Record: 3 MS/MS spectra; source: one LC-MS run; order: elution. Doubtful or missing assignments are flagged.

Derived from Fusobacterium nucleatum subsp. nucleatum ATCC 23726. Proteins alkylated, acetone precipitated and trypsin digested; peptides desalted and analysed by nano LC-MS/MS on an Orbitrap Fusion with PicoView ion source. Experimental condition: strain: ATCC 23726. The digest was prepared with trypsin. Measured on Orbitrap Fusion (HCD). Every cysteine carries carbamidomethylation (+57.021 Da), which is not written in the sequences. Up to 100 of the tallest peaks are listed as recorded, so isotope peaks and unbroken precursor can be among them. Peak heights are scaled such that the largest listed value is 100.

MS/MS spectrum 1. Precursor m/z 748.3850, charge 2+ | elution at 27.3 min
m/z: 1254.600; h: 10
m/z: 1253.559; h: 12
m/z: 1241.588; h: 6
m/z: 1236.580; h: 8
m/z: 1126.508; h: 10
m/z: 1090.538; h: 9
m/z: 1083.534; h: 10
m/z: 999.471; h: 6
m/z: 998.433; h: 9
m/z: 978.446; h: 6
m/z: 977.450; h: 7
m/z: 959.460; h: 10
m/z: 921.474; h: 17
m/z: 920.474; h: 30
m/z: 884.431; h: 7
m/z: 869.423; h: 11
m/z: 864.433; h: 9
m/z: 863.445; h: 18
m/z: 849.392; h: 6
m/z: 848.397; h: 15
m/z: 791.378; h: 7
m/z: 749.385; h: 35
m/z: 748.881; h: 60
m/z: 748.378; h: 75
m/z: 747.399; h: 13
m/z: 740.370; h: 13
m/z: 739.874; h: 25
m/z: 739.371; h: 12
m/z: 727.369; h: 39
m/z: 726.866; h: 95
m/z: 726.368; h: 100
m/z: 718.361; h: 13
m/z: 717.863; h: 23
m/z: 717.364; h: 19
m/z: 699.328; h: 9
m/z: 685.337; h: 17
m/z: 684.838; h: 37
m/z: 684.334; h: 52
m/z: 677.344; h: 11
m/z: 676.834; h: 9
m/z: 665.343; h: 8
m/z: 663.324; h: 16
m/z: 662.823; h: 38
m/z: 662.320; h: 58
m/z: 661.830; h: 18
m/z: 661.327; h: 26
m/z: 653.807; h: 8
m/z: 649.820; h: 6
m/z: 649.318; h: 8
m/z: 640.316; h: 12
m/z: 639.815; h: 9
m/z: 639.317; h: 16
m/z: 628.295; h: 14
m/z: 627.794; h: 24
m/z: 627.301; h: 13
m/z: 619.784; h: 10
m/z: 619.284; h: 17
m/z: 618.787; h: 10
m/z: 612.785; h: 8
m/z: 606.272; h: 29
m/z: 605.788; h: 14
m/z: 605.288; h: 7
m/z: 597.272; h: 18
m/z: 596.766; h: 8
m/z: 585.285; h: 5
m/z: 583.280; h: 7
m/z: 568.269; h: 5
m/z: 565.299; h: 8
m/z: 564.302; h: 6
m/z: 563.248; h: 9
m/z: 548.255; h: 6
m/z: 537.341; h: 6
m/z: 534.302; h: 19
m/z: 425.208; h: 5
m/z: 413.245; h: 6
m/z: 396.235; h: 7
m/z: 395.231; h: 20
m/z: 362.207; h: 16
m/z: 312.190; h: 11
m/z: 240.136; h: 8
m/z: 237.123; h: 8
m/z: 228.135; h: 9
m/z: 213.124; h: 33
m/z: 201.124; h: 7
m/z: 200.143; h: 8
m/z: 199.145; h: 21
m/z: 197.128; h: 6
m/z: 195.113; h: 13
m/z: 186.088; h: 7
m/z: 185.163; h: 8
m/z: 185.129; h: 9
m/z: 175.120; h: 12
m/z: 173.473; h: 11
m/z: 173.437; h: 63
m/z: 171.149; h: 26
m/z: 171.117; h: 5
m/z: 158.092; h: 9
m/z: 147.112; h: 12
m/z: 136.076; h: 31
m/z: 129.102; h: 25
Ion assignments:
y1-H2O: 129.10
immonium Y: 136.08
y1: 147.11
a2: 185.13
b2-H2O: 195.11
b2: 213.12
b3: 312.19
y4: 362.21
b4-H2O: 395.23
b4-H2O+i: 396.24
b4: 413.25
y6: 564.30
y14-NH3(2+): 662.32
y14-NH3(2+)+i: 662.82
y14-NH3(2+)+2i: 663.32
y7: 665.34
precursor-H2O(2+): 739.37
precursor-NH3(2+): 739.87
precursor-NH3(2+)+i: 740.37
y9: 863.45
y10: 920.47
y10+i: 921.47
y11: 1083.53
Rank 1: [+42.0106]-IGVTYGPTTTTTGGK
Confidence in the match: 0.80

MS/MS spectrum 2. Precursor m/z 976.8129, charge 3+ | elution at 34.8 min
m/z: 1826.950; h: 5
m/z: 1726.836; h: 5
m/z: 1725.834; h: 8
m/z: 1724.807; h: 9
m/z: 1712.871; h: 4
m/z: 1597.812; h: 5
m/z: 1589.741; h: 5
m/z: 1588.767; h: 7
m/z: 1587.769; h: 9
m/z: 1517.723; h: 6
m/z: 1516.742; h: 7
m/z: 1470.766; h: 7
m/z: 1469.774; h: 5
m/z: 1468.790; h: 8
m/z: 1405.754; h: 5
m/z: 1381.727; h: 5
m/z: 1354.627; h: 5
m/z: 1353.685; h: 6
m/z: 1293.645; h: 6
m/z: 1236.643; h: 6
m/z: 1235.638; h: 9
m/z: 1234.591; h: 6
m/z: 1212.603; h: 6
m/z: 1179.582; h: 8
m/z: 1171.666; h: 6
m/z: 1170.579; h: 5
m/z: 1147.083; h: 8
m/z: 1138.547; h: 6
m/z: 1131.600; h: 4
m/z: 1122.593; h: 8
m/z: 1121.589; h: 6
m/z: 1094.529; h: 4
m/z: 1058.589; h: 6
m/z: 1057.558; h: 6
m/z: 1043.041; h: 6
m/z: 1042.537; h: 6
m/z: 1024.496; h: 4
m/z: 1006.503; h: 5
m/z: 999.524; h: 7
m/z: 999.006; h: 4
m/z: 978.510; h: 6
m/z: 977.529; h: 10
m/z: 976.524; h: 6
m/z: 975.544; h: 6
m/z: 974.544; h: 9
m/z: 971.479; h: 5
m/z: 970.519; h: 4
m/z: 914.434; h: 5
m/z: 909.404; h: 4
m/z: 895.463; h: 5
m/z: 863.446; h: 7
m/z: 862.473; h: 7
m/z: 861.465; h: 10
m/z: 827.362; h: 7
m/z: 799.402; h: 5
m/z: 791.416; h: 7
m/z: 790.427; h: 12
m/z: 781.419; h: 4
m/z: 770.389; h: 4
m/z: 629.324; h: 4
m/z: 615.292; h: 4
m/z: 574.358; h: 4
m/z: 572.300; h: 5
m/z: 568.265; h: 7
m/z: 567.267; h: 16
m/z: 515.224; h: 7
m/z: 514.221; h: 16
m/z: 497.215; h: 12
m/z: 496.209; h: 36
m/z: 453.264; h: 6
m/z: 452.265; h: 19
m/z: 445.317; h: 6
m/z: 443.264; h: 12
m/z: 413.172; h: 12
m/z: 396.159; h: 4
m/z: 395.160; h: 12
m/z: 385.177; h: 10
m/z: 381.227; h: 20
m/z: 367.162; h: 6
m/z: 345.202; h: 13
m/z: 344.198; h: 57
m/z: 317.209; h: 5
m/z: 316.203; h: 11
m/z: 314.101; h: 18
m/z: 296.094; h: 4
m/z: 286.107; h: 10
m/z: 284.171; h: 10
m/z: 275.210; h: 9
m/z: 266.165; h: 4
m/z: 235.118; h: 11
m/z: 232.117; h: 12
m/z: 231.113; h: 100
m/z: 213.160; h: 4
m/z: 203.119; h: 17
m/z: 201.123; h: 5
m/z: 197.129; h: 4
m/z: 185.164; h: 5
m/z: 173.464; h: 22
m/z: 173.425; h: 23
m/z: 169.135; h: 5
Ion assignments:
a2: 203.12
b2: 231.11
b2+i: 232.12
y2: 284.17
a3: 316.20
a3+i: 317.21
b3: 344.20
b3+i: 345.20
y3: 381.23
b4: 443.26
y4: 452.27
y4+i: 453.26
b5: 572.30
b6: 629.32
y7: 781.42
y8: 895.46
y9-NH3: 1006.50
y10: 1138.55
y11-H2O: 1234.59
y14: 1587.77
y14+i: 1588.77
y15: 1724.81
Rank 1: [+26.0157]-FGIVEGLM[+15.9949]TTIHAYTNDQNTLDAPHK
Confidence in the match: 0.90
PTMs: an acetaldehyde adduct on the N-terminus and oxidation on M8 | Bonds covered: 13 of 25 | Species: Fusobacterium nucleatum | Residues whose order the peaks leave open: F1-G2, L7-I11, A13-N16, D17-Q18, T20-D22, H25-K26

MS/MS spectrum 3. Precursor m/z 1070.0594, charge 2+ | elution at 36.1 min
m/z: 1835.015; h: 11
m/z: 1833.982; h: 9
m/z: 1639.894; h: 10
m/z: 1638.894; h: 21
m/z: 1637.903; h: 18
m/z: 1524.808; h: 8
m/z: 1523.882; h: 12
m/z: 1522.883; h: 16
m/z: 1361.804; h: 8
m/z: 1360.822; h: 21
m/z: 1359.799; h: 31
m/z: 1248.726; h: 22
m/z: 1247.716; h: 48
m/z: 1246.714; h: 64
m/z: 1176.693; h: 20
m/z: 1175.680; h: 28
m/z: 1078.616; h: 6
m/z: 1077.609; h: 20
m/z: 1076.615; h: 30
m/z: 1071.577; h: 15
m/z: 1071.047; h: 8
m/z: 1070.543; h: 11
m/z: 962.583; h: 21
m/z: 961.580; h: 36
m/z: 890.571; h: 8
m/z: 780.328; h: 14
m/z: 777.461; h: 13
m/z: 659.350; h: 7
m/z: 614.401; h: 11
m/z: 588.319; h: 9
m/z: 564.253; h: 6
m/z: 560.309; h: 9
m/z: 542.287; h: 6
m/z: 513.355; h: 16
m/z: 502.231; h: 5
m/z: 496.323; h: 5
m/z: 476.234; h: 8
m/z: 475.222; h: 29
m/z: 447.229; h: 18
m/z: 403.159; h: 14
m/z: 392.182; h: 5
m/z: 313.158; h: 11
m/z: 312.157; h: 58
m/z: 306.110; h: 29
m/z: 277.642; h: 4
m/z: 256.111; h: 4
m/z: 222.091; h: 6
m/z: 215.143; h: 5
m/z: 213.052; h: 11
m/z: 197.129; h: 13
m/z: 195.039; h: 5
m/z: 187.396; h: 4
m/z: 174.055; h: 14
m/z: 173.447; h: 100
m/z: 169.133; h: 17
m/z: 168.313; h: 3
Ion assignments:
internal-PV-CO: 169.13
internal-PV: 197.13
b2: 306.11
internal-PVD: 312.16
internal-PVD+i: 313.16
internal-DYI: 392.18
b3: 403.16
internal-PVDY: 475.22
y4-NH3: 496.32
b4: 502.23
y4: 513.36
y5: 614.40
y6: 777.46
b6: 780.33
y8: 961.58
y8+i: 962.58
y9: 1076.62
y9+i: 1077.61
y9+2i: 1078.62
y10: 1175.68
y10+i: 1176.69
y11: 1246.71
y11+i: 1247.72
y11+2i: 1248.73
y12: 1359.80
y13: 1522.88
y13+i: 1523.88
y14: 1637.90
y14+i: 1638.89
y14+2i: 1639.89
y16: 1833.98
Rank 1: DW[+3.9949]PVDYIAVDAIYTPIRK
Confidence in the match: 0.90
PTMs: oxidation to kynurenine on W2 | Bonds covered: 12 of 17 | Species: Fusobacterium nucleatum | Residues whose order the peaks leave open: D1-W2, A11-I12, P15-K18